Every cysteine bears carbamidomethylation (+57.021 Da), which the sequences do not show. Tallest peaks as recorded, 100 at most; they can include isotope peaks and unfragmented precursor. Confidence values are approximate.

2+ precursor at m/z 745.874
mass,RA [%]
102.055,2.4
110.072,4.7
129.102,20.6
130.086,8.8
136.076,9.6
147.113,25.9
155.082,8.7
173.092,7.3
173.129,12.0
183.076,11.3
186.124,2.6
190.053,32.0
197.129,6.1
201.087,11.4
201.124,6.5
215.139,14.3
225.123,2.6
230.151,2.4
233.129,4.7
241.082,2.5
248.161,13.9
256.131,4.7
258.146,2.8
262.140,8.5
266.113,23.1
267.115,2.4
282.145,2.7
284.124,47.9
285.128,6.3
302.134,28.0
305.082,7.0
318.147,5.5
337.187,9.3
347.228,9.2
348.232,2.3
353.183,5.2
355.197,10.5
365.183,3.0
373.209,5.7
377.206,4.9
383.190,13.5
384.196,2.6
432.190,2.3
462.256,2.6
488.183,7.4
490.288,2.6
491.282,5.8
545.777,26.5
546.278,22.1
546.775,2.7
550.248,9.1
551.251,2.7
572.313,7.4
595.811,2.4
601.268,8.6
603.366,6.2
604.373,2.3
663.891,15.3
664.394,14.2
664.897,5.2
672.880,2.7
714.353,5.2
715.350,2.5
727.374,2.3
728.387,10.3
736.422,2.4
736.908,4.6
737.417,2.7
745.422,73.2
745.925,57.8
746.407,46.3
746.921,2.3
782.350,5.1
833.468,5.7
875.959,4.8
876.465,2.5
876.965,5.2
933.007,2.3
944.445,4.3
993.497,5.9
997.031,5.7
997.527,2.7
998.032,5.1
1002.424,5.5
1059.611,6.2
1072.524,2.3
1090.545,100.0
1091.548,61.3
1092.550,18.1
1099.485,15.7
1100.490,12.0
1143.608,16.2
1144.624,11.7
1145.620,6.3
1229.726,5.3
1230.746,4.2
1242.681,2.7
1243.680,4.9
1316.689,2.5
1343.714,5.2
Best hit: EATVPCTEILTEK [high]
PTMs: only the fixed ones; Calculated mass: 1489.7334 Da; Share of listed intensity explained: 46%; Bond coverage: 9 of 12; Source protein: Melanoma inhibitory activity protein 2 (MIA2, Q96PC5); Residues: 350-362; Measured neutral mass: 1489.733 Da
Annotated peaks: y1 at 147.113, y3 at 377.206, y4 at 490.288, y5 at 603.366, y7 at 833.468, y8 at 993.497, y9 at 1090.545, y9^2 at 545.777, b2 at 201.087, b3 at 302.134, y1-H2O at 129.102, y1-NH3 at 130.086, y2-H2O at 258.146, b2-H2O at 183.076, b3-H2O at 284.124, b4-H2O at 383.190, a1 at 102.055, a2 at 173.092, internal TV-CO at 173.129, internal VP at 197.129, internal TV at 201.124, internal LT at 215.139, internal PCTE at 488.183, internal PCTEI at 601.268, internal PCTEIL at 714.353, b3-H2O+i at 285.128, b4-H2O+i at 384.196, y9^2+i at 546.278, y9^2+2i at 546.775, y5+i at 604.373, internal PCTEIL+i at 715.350, y9+i at 1091.548, y9+2i at 1092.550

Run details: The specimen is from Homo sapiens. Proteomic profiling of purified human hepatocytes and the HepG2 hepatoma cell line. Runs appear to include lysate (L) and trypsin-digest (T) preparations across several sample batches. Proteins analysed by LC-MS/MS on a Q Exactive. Cleavage enzyme: trypsin. Dissociation method: HCD.